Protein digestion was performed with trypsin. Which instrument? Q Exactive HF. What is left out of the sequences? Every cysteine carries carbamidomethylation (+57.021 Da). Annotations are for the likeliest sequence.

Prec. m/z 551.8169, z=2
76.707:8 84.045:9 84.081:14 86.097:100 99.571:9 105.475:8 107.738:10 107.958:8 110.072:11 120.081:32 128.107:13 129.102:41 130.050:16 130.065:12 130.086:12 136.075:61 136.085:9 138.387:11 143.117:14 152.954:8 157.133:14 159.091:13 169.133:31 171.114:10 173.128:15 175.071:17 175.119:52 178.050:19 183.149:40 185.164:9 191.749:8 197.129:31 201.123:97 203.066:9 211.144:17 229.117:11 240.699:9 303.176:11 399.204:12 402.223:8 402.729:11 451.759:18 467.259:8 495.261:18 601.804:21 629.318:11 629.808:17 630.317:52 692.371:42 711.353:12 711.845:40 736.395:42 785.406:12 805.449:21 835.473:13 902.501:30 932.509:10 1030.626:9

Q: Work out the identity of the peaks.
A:
mz,ion
86.097,immonium L/I
201.123,b2
175.119,y1
692.371,y5
120.081,immonium F
902.501,y7
805.449,y6
451.759,y7 2+
173.128,a2
303.176,y2
84.045,immonium E-H2O

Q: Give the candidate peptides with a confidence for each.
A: VTPLFLEQR, 98%

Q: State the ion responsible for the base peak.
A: For m/z 86.097, the assignment is immonium L/I: the immonium ion of leucine or isoleucine.

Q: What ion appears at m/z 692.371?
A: Ion y5 is the peak at m/z 692.371: the last 5 residues (FLEQR), charge 1+.

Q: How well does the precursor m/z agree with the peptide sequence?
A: The deviation from the calculated m/z of 551.8164 is +0.9 ppm.

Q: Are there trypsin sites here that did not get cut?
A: No.